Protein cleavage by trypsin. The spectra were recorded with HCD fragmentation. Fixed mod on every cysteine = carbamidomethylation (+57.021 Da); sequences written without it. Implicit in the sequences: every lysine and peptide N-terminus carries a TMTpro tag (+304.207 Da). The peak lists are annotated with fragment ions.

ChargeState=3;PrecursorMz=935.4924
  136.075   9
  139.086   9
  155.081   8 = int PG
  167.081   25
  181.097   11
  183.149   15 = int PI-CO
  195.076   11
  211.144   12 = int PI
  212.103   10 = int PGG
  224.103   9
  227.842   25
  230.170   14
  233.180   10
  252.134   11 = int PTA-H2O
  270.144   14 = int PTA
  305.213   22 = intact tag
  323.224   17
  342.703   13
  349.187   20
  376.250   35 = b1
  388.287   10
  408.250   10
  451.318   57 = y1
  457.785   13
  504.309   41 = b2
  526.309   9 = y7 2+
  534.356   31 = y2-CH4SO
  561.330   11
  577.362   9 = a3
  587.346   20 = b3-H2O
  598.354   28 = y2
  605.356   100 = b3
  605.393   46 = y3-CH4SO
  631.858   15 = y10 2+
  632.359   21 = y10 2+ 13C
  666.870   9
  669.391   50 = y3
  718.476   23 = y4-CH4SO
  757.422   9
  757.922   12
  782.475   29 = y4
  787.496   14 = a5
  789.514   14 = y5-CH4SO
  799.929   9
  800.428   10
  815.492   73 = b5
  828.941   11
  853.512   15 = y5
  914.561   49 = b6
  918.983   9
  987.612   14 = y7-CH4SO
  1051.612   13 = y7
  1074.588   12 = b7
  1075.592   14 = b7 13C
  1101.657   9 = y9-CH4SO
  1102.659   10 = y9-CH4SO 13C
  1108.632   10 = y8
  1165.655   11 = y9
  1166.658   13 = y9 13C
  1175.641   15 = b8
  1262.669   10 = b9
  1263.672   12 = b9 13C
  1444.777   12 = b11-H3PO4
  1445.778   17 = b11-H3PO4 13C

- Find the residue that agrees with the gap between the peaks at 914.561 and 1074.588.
  The two peaks differ by 160.027; this matches cysteine (C) with carbamidomethylation, residue mass 160.031.

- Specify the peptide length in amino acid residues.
  Peptide length = 21 residues.

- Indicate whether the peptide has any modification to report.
  Yes. To report: phosphorylation on S11 and oxidation on M20.

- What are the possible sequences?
  AQTPIVCTSLS[Phospho]PGGPTALAM[Oxidation]K
Estimated confidence: high

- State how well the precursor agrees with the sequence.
  The error is +1.5 ppm, given a calculated m/z of 935.4910.